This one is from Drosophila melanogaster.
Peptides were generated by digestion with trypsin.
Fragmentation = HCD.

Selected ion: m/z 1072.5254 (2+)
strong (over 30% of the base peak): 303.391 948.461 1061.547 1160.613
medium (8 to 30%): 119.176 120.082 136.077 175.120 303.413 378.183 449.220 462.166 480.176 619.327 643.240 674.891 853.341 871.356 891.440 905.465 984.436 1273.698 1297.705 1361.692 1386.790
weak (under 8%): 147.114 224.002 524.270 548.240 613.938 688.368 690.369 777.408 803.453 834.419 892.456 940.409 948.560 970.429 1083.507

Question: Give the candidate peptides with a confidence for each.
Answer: GGSYDYDLIVIGGGSAGLAC[+57.0215]AK - 99%

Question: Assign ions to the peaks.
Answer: 147.114 y1, 378.183 y3, 449.220 y4, 619.327 y6, 690.369 y7, 834.419 y9, 891.440 y10, 948.461 y11, 1061.547 y12, 1160.613 y13, 1273.698 y14, 1386.790 y15, 480.176 b5, 643.240 b6, 871.356 b8, 984.436 b9, 1083.507 b10, 462.166 b5-H2O, 853.341 b8-H2O, 136.077 imm Y

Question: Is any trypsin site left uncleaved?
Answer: Missed cleavages: none.

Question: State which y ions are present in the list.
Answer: y1, y3, y4, y6, y7, y9, y10, y11, y12, y13, y14 and y15.